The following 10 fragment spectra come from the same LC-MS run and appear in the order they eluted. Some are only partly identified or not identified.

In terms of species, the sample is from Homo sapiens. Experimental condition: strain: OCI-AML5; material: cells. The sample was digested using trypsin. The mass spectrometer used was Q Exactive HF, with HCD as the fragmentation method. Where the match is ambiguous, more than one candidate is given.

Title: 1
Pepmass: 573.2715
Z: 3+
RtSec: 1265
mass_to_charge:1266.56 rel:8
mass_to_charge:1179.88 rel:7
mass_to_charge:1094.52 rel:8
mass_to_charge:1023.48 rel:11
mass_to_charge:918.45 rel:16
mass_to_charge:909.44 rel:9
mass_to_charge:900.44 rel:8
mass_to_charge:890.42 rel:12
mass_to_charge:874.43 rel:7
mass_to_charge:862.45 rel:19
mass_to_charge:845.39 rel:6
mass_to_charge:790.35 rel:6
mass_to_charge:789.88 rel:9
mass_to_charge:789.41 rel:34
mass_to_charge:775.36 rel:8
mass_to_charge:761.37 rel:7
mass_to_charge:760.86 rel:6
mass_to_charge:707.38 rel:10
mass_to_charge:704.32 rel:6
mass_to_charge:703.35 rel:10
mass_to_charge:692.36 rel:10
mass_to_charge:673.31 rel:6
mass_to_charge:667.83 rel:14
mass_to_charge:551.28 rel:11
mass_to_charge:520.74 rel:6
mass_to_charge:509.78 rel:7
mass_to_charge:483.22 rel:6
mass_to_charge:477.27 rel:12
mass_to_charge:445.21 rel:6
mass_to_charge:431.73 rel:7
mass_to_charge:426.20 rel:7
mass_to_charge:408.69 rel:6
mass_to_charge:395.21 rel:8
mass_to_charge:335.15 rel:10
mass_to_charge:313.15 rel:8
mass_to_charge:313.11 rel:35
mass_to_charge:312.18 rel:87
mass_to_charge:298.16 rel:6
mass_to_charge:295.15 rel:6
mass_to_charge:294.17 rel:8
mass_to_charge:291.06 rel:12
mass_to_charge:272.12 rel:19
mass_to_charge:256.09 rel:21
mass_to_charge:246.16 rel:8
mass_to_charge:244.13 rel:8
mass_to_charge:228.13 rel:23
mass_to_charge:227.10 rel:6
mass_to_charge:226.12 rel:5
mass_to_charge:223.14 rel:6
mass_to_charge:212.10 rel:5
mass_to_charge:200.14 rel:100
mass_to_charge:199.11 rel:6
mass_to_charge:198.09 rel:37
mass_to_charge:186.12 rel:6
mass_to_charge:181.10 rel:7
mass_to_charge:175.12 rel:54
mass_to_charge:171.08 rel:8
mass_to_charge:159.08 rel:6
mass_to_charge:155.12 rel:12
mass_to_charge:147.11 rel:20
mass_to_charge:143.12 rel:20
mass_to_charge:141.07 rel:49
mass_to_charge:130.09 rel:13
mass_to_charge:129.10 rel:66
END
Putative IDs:
- [Delta:H(2)C(2)]-GGGDANSDRPPLQDHR (0.90)
Fragment ions: 175.12: y1, 312.18: y2, 862.45: y7, 431.73: y7++, 509.78: y8++, 667.83: y11++, 703.35: y12++, 760.86: y13++, 141.07: b2, 198.09: b3, 313.11: b4, 294.17: y2-H2O, 295.15: y2-NH3, 551.28: PPLQD internal, 761.37: y13++ isotope

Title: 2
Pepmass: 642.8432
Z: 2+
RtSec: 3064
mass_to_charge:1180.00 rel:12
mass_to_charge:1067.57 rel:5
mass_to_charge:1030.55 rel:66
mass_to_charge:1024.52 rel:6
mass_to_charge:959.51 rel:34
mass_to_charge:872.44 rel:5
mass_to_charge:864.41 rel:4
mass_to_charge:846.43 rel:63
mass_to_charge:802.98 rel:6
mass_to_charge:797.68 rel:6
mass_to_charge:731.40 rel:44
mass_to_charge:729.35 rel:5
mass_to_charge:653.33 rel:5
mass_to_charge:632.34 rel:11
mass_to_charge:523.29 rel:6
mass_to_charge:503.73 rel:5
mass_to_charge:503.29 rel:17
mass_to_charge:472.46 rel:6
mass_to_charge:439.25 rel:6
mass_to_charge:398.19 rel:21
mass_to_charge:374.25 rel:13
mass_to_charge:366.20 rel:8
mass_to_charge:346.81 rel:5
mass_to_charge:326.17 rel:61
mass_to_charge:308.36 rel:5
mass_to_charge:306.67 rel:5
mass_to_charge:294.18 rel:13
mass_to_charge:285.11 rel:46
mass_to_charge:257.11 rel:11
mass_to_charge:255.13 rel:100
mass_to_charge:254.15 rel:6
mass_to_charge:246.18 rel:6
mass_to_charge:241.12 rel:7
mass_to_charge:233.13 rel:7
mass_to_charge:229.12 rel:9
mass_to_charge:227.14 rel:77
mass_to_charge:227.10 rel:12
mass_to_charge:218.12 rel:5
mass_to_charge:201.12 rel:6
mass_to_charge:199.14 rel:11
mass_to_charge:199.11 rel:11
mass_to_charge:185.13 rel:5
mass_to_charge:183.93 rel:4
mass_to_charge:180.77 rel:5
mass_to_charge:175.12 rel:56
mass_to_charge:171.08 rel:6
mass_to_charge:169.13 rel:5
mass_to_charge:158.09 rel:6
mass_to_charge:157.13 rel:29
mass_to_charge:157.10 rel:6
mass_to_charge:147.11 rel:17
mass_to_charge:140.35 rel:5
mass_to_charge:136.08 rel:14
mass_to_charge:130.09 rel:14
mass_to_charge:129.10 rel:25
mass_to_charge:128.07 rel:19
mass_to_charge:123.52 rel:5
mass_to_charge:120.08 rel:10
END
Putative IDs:
- [Delta:H(2)C(2)]-VEAIDVEEAKR (0.85)
Fragment ions: 175.12: y1, 374.25: y3, 503.29: y4, 632.34: y5, 731.40: y6, 846.43: y7, 959.51: y8, 1030.55: y9, 255.13: b2, 326.17: b3, 439.25: b4, 158.09: y1-NH3, 227.14: a2, 157.13: AI-CO internal, 185.13: AI internal, 201.12: ID-CO internal, 229.12: ID internal

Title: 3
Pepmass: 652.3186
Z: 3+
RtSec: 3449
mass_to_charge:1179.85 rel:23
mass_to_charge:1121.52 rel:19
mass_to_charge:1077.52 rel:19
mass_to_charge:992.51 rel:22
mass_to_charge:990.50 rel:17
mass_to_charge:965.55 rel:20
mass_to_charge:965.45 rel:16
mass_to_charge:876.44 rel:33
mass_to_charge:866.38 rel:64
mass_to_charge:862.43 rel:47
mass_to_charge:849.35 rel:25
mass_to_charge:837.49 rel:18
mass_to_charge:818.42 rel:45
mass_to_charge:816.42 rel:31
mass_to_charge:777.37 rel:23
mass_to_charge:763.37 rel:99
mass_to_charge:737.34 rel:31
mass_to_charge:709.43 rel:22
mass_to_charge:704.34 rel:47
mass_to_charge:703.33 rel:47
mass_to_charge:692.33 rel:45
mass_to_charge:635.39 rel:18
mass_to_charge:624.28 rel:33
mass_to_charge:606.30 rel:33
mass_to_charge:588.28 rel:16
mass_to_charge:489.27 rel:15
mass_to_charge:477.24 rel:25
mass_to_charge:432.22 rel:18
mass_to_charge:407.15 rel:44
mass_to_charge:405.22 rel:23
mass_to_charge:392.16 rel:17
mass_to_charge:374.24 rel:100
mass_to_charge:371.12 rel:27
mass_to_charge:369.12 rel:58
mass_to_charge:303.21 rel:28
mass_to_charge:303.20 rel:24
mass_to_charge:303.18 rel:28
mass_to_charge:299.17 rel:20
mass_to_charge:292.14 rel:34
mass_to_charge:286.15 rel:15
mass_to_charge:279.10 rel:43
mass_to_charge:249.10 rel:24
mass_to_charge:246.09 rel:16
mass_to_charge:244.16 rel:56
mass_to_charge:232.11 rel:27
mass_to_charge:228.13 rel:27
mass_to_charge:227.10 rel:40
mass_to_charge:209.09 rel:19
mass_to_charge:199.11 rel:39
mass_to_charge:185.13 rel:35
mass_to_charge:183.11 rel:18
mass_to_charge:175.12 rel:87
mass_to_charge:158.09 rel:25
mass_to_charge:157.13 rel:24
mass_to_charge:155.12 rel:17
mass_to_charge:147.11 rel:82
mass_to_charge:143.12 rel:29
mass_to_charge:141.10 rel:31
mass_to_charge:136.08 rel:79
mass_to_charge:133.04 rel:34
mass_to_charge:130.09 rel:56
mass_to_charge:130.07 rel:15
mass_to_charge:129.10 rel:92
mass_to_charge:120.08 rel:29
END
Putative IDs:
- [Delta:H(2)C(2)]-QHLSNMEVQVASQSSQR (0.90)
Fragment ions: 175.12: y1, 303.18: y2, 477.24: y4, 692.33: y6, 763.37: y7, 862.43: y8, 990.50: y9, 292.14: b2, 405.22: b3, 606.30: b5, 737.34: b6, 866.38: b7, 965.45: b8, 158.09: y1-NH3, 286.15: y2-NH3, 588.28: b5-H2O, 849.35: b7-NH3, 299.17: QVA internal

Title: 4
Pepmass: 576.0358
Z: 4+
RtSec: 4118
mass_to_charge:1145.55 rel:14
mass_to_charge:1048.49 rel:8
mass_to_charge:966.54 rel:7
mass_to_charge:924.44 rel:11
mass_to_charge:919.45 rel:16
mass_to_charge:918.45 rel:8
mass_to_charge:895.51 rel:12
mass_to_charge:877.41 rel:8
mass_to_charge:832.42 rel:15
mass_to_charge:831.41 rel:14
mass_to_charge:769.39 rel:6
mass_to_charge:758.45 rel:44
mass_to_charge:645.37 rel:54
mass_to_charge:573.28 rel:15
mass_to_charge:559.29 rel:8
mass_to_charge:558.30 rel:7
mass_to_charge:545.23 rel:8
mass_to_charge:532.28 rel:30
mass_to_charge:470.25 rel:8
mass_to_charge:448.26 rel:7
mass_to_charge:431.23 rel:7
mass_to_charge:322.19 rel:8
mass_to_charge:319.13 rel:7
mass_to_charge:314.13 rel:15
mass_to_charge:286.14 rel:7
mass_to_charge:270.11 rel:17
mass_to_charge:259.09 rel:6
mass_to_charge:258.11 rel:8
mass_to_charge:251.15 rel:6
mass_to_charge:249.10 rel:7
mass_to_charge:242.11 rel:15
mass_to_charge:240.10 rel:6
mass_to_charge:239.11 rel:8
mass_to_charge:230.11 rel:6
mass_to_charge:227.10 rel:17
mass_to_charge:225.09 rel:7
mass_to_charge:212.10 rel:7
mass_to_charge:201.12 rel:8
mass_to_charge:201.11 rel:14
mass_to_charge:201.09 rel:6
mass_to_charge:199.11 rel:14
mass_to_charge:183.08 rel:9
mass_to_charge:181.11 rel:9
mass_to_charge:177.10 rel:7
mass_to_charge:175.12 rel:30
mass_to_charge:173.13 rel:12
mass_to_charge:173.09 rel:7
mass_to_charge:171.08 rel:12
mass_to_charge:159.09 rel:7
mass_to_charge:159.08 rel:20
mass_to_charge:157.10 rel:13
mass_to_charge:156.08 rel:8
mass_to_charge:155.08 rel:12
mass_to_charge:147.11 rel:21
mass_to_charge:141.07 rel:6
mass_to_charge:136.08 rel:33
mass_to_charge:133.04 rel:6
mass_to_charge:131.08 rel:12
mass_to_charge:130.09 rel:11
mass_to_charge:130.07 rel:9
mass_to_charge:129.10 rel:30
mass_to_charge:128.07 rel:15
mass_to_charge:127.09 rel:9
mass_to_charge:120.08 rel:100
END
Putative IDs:
- [Delta:H(2)C(2)]-ENLQHTQAEEEAHLLTQQR (0.85)
Fragment ions: 175.12: y1, 431.23: y3, 532.28: y4, 645.37: y5, 758.45: y6, 895.51: y7, 448.26: y7++, 966.54: y8, 270.11: b2, 877.41: b7, 128.07: a1, 242.11: a2, 322.19: AHL internal

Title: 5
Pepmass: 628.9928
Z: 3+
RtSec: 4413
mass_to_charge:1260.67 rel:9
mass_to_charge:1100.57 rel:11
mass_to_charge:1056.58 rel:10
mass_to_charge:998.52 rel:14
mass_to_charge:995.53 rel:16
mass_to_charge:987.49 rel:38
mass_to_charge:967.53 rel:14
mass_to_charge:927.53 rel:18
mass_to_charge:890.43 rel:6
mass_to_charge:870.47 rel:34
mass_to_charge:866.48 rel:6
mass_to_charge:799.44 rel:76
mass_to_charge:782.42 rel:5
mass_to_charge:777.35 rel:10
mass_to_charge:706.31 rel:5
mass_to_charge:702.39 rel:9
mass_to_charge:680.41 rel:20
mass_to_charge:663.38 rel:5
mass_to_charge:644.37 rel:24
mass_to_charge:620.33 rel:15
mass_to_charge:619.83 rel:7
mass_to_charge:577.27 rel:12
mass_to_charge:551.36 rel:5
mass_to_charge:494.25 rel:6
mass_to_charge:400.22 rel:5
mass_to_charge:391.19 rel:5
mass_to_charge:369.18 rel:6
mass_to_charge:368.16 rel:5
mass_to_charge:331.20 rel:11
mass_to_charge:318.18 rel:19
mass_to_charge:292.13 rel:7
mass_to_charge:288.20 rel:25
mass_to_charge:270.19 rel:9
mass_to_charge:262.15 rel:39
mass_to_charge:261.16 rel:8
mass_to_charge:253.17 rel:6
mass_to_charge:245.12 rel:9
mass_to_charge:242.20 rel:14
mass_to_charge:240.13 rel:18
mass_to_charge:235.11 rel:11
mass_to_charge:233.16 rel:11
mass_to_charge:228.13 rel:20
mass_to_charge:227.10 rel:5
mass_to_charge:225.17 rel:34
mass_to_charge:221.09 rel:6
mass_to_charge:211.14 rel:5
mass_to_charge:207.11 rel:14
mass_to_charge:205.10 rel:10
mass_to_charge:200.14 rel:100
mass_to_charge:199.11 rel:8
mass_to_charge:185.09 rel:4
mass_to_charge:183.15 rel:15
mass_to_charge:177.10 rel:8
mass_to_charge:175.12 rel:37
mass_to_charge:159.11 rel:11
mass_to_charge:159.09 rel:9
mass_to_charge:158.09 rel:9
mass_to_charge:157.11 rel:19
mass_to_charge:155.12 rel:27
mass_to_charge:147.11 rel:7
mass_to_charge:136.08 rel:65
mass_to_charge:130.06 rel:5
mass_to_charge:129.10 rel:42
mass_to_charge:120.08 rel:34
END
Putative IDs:
- [Carbamidomethyl]-GIYAYGFEKPSAIQQR (0.70)
Fragment ions: 175.12: y1, 702.39: y6, 799.44: y7, 400.22: y7++, 927.53: y8, 1056.58: y9, 1260.67: y11, 228.13: b2, 391.19: b3, 157.11: y1-H2O, 158.09: y1-NH3, 782.42: y7-NH3, 200.14: a2, 292.13: AYG internal, 368.16: YGF internal, 120.08: imm F, 136.08: imm Y

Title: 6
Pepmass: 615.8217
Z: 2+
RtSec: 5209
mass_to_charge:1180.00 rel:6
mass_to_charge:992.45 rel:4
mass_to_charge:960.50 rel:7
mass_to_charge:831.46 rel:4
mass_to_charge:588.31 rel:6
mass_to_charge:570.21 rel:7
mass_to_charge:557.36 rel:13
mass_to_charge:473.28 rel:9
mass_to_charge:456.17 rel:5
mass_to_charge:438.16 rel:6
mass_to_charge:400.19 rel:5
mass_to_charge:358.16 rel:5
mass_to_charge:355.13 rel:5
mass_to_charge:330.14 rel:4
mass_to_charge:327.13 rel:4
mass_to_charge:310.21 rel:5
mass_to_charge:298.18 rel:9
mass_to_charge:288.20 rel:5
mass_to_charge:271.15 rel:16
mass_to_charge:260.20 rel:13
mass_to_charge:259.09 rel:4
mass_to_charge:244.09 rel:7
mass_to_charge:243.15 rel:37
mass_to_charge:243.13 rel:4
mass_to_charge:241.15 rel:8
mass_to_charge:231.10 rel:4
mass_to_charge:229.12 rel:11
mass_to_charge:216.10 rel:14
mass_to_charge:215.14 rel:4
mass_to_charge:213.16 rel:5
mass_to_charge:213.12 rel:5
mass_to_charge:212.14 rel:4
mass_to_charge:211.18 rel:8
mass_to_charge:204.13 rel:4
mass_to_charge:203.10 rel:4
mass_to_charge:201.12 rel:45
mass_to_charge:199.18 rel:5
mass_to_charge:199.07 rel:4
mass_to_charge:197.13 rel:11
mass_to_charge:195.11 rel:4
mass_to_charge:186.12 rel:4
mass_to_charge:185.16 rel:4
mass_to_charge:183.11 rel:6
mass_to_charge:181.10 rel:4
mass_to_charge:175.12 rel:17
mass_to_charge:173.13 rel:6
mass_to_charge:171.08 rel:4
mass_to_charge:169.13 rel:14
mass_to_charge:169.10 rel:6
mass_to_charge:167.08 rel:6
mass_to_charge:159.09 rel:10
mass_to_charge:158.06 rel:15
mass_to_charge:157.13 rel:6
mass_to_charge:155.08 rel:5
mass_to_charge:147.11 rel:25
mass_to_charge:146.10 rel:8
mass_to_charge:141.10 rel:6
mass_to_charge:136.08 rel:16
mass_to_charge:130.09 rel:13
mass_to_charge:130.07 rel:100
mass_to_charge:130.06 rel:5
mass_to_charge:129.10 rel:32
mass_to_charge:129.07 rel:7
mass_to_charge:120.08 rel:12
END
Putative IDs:
- [Delta:H(2)C(2)]-MLEENTNILK (0.90)
Fragment ions: 147.11: y1, 260.20: y2, 831.46: y7, 960.50: y8, 158.06: b1, 271.15: b2, 400.19: b3, 129.10: y1-H2O, 130.09: y1-NH3, 130.07: a1, 243.15: a2, 330.14: NTN internal

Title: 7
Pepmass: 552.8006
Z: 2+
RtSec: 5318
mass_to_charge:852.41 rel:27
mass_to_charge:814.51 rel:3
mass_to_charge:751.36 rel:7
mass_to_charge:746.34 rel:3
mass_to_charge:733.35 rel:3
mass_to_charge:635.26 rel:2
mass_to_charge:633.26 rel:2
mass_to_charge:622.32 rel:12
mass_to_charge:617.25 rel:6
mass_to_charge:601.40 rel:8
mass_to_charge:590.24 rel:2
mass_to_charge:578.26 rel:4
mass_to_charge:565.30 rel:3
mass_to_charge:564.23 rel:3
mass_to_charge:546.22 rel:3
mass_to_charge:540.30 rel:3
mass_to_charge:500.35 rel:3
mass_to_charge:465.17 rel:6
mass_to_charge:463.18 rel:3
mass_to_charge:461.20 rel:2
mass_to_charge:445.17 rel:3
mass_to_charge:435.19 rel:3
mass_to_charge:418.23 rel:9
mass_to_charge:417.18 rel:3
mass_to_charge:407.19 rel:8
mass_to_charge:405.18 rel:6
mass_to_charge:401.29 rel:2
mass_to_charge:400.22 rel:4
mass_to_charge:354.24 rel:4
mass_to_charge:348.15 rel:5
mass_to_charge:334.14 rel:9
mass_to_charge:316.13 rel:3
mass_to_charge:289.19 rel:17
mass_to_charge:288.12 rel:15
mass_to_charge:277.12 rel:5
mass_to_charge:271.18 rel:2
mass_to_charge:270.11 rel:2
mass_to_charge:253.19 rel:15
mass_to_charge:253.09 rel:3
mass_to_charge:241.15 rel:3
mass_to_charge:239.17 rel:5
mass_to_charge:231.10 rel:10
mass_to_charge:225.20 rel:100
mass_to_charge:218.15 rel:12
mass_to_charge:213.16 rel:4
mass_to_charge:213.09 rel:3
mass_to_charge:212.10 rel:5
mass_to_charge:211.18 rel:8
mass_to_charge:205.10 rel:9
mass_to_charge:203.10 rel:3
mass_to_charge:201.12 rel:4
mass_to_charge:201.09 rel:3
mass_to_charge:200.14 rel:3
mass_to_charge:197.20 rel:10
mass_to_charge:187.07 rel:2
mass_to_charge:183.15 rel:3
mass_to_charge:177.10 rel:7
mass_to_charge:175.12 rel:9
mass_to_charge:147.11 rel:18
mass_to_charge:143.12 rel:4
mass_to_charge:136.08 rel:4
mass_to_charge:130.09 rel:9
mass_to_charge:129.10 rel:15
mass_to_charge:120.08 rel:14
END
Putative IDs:
- [Delta:H(2)C(2)]-IITEGFEAAK (0.90)
Fragment ions: 147.11: y1, 218.15: y2, 289.19: y3, 418.23: y4, 565.30: y5, 622.32: y6, 751.36: y7, 852.41: y8, 253.19: b2, 354.24: b3, 540.30: b5, 129.10: y1-H2O, 130.09: y1-NH3, 200.14: y2-H2O, 201.12: y2-NH3, 271.18: y3-H2O, 400.22: y4-H2O, 733.35: y7-H2O, 225.20: a2, 177.10: GF-CO internal, 187.07: EG internal, 201.09: EA internal, 203.10: TE-CO internal, 205.10: GF internal, 213.09: TE-H2O internal, 231.10: TE internal, 270.11: TEG-H2O internal, 277.12: FE internal, 288.12: TEG internal, 316.13: EGF-H2O internal, 334.14: EGF internal, 348.15: FEA internal, 405.18: GFEA internal, 435.19: TEGF internal, 463.18: EGFE internal, 120.08: imm F

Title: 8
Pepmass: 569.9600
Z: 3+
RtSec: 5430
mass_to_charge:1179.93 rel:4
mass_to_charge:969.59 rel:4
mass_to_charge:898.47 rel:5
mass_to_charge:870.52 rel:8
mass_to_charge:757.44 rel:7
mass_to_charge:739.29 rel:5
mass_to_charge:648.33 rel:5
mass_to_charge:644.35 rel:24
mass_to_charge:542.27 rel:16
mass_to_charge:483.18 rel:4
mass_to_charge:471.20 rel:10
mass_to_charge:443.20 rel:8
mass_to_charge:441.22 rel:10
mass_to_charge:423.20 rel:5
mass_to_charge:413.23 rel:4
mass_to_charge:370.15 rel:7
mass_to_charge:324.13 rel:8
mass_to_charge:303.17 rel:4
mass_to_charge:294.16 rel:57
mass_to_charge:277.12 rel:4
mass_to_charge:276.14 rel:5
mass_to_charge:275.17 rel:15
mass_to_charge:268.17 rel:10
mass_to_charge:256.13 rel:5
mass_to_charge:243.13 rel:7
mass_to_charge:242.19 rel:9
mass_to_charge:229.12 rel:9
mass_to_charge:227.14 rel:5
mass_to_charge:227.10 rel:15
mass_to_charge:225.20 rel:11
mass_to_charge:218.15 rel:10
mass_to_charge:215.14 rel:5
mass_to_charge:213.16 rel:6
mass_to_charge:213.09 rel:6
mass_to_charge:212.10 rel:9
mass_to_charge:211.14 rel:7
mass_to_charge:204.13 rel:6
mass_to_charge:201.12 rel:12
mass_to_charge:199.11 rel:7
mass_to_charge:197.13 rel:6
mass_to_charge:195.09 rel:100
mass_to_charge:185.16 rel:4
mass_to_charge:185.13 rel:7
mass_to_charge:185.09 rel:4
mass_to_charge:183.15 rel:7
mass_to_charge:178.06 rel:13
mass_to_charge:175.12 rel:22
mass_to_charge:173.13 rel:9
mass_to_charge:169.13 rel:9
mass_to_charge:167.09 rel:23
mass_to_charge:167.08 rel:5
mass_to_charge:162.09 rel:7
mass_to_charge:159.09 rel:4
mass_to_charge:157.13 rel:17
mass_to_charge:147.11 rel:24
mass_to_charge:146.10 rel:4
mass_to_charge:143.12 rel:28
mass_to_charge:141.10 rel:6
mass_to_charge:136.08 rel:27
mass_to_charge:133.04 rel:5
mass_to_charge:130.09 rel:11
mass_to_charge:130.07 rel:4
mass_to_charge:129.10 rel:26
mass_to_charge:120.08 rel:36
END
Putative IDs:
- [Delta:H(2)C(2)]-TEDTEHVIIPVC[Carbamidomethyl]LR (0.35)
Fragment ions: 175.12: y1, 644.35: y5, 757.44: y6, 870.52: y7, 969.59: y8, 739.29: b6, 370.15: b6++, 229.12: a2, 133.04: imm C(cam)

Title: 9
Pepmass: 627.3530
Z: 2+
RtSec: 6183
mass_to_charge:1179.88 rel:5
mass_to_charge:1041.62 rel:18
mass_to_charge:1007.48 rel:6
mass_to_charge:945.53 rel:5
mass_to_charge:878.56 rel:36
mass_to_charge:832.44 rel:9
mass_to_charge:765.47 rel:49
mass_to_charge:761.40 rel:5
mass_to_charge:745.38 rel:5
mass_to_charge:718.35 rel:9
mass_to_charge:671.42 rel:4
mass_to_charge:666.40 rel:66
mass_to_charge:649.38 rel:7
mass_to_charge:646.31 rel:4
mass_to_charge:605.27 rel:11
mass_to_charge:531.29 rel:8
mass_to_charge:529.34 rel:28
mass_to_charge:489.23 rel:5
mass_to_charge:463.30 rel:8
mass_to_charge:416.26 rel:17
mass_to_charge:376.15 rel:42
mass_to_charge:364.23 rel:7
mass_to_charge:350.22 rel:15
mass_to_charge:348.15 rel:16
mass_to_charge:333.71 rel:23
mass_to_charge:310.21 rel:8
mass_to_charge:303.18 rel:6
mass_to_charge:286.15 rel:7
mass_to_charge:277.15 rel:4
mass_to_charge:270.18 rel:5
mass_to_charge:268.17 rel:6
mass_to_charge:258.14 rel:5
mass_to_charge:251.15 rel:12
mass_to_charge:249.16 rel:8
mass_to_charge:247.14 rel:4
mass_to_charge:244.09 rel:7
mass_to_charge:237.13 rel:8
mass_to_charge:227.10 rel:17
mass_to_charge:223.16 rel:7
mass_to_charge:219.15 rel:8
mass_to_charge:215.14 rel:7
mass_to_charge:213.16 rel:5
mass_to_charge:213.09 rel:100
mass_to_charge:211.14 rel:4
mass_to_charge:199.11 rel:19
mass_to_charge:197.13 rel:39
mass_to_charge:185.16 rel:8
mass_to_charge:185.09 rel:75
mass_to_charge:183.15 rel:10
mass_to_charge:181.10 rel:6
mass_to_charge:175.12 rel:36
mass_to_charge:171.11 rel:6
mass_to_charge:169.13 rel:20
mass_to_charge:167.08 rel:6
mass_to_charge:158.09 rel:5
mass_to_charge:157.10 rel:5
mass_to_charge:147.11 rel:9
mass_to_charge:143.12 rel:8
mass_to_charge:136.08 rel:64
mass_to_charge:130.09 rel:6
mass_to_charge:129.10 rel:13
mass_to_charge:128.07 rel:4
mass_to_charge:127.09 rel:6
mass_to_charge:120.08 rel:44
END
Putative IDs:
- [Delta:H(2)C(2)]-DAYLVHLIQR (0.85)
Fragment ions: 175.12: y1, 303.18: y2, 416.26: y3, 529.34: y4, 666.40: y5, 333.71: y5++, 765.47: y6, 878.56: y7, 1041.62: y8, 213.09: b2, 376.15: b3, 489.23: b4, 158.09: y1-NH3, 286.15: y2-NH3, 649.38: y5-NH3, 531.29: b9-H2O++, 185.09: a2, 348.15: a3, 185.16: LV-CO internal, 213.16: LV internal, 223.16: HL-CO internal, 237.13: VH internal, 249.16: YL-CO internal, 251.15: HL internal, 277.15: YL internal, 350.22: LVH internal, 364.23: HLI internal, 463.30: LVHL internal, 136.08: imm Y

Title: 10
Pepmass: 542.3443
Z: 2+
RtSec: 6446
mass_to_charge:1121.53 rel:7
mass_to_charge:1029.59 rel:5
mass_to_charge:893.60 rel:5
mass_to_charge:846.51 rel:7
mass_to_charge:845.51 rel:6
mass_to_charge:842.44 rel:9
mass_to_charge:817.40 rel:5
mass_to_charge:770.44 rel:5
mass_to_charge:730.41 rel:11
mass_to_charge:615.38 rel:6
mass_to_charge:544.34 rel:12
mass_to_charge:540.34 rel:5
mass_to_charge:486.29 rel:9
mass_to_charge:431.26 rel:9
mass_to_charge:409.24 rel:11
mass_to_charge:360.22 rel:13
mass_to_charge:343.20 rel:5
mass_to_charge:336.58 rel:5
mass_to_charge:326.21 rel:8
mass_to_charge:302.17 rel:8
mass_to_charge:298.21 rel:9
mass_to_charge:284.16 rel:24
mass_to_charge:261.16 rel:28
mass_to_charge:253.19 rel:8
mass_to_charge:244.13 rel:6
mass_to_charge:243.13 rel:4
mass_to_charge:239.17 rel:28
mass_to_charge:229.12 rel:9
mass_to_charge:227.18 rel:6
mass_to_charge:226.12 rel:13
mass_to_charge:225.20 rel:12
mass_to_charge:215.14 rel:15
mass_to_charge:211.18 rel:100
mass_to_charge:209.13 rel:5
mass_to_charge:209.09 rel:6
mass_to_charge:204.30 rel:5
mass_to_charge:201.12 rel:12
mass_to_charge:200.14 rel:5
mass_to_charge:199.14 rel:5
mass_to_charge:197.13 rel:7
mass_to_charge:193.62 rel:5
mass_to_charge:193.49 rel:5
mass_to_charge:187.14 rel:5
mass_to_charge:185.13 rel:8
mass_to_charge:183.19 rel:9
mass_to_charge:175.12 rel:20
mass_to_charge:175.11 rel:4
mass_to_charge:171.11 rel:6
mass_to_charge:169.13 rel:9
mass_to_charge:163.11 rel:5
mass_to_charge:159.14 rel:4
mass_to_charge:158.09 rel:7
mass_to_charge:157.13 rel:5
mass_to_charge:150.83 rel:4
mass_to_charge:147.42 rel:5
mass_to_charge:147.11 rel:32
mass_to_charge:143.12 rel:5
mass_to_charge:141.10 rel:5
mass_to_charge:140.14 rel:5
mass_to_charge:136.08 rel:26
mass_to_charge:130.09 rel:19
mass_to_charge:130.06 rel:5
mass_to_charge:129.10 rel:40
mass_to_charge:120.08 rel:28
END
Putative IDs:
- [Delta:H(2)C(2)]-VLSTLLAVNK (0.90)
Fragment ions: 147.11: y1, 261.16: y2, 360.22: y3, 431.26: y4, 544.34: y5, 845.51: y8, 239.17: b2, 326.21: b3, 540.34: b5, 129.10: y1-H2O, 130.09: y1-NH3, 244.13: y2-NH3, 343.20: y3-NH3, 409.24: b4-H2O, 211.18: a2, 298.21: a3, 284.16: LST-H2O internal, 302.17: LST internal